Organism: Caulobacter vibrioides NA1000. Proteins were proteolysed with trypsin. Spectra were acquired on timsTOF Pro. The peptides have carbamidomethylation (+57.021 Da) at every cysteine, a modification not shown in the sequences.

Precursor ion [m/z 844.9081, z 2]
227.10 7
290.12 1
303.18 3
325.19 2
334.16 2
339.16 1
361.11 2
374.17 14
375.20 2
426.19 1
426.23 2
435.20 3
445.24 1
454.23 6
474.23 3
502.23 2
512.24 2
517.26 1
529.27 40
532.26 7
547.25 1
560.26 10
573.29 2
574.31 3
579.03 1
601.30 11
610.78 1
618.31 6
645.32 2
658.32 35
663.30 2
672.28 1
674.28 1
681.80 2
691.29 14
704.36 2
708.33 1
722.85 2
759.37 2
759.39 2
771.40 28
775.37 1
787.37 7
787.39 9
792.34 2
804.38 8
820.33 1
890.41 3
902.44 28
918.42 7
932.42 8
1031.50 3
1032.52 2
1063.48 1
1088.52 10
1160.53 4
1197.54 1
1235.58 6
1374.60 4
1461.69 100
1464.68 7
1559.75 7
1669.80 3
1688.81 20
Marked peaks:
303.18	y2+
529.27	y4+
658.32	y5+
771.40	y6+
902.44	y7+
1088.52	y8+
1235.58	y9+
1461.69	y11+
325.19	b4+
454.23	b5+
601.30	b6+
787.37	b7+
918.42	b8+
1031.50	b9+
1160.53	b10+
512.24	y4-NH3+
759.39	a7+
1688.81	prec+
227.10	internal PE
334.16	internal FW
374.17	internal PEF
560.26	internal WMIE
691.29	internal PEFWM
ID: AGVPEFWMIEPEQR (prob. 0.99)
Modifications: none; Formula: C77H113N19O22S; Calculated monoisotopic mass: 1687.8028 Da; Precursor mass error: -0.7 ppm; Source protein: PD-(D/E)xK nuclease protein (CCNA_03008, A0A0H3CAI3); Protein positions: 142-155; Taxon: Caulobacter vibrioides; Order not fixed by the main ion series: A1-V3, P11-E12, Q13-R14